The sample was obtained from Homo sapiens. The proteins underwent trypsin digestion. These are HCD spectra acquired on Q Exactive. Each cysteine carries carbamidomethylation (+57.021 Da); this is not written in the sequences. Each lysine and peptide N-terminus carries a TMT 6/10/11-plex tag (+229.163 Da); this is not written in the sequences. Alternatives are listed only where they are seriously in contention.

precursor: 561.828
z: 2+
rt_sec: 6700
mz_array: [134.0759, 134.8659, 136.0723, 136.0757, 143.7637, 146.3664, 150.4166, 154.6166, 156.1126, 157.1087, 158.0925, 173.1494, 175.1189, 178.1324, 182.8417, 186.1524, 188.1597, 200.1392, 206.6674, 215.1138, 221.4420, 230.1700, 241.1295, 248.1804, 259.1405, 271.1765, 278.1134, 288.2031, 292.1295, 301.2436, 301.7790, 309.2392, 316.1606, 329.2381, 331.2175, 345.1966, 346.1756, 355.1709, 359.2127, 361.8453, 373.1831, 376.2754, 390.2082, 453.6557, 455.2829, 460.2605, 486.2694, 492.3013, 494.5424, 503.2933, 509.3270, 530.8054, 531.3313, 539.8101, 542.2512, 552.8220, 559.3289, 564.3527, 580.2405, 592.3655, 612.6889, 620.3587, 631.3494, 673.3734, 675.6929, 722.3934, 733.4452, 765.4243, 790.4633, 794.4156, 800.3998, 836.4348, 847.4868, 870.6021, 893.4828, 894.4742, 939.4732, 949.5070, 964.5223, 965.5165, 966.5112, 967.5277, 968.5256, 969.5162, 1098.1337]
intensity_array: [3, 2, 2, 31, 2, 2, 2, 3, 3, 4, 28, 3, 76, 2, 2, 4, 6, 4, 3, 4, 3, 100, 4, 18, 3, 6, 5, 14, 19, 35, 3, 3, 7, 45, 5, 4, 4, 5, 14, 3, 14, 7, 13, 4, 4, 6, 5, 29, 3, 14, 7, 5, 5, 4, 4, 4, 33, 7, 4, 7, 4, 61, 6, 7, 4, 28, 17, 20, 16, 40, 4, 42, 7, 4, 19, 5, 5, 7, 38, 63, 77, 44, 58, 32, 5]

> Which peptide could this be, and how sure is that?
#1 VYQLGGTR, 0.99

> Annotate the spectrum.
[(136.0757, "imm(Y)"), (157.1087, "y1-H2O"), (158.0925, "y1-NH3"), (175.1189, "y1"), (230.1700, "tag ion"), (259.1405, "y2-NH3"), (301.2436, "a1"), (316.1606, "y3-NH3"), (329.2381, "b1"), (373.1831, "y4-NH3"), (390.2082, "y4"), (486.2694, "y5-NH3"), (492.3013, "b2"), (503.2933, "y5"), (552.8220, "parent-H2O²⁺"), (592.3655, "a3"), (620.3587, "b3"), (631.3494, "y6"), (733.4452, "b4"), (790.4633, "b5"), (794.4156, "y7"), (847.4868, "b6")]